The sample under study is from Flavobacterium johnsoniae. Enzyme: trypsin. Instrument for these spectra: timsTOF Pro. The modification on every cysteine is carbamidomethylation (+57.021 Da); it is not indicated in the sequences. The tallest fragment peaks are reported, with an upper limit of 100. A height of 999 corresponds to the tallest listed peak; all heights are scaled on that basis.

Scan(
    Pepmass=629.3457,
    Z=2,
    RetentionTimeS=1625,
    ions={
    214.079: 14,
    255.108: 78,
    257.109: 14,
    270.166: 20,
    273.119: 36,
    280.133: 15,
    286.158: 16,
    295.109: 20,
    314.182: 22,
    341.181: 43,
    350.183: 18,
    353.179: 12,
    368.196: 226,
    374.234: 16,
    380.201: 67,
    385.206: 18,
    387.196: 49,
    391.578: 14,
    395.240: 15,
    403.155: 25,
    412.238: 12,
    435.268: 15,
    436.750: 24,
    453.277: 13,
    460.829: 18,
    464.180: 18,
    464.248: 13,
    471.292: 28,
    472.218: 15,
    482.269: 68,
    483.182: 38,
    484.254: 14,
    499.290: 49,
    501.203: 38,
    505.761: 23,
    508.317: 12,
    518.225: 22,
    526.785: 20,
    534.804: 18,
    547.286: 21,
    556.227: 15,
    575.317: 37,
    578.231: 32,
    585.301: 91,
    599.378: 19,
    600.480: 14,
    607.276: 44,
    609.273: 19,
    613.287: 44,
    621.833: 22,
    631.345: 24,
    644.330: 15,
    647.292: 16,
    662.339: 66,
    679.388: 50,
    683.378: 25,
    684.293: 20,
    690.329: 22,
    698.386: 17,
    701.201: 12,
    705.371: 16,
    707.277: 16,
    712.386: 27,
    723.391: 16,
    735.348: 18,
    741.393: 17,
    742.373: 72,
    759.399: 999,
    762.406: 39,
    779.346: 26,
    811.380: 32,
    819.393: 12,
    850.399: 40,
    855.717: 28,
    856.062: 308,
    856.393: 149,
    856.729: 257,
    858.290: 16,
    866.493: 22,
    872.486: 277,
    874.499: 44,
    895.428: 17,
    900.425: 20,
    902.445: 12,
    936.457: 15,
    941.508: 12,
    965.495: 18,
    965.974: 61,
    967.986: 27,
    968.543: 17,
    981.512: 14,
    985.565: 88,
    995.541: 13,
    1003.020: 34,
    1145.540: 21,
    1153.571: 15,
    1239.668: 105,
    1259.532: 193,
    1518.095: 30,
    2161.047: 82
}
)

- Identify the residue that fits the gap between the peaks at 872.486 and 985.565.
  The gap comes to 113.079. The residue that fits is leucine or isoleucine (L/I), residue mass 113.084.

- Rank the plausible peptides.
  NGTILPSSNNLK
Estimated probability: 99%
Other candidates: none in contention

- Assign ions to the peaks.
  y7+ 759.40 | y8+ 872.49 | b4-H2O+ 368.20 | y9+ 985.57 | b3-H2O+ 255.11 | y7-NH3+ 742.37 | b5-NH3+ 482.27 | y7++ 380.20 | y6+ 662.34 | b5+ 499.29 | y5+ 575.32 | b3+ 273.12 | a5+ 471.29 | internal SSNN 403.16 | b7+ 683.38 | y8++ 436.75 | internal LPSS 385.21 | y10-H2O++ 534.80 | y7-H2O+ 741.39 | y9-NH3+ 968.54 | y3+ 374.23 | y6-H2O+ 644.33

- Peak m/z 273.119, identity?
  You are looking at b3+ at m/z 273.119, which corresponds to the first 3 residues (NGT), charge 1+.

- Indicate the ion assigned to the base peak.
  The peak at m/z 759.399 is y7+: the last 7 residues (PSSNNLK), charge 1+.

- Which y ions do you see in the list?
  y3, y5, y6, y7, y8 and y9.

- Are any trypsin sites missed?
  Missed sites: 0.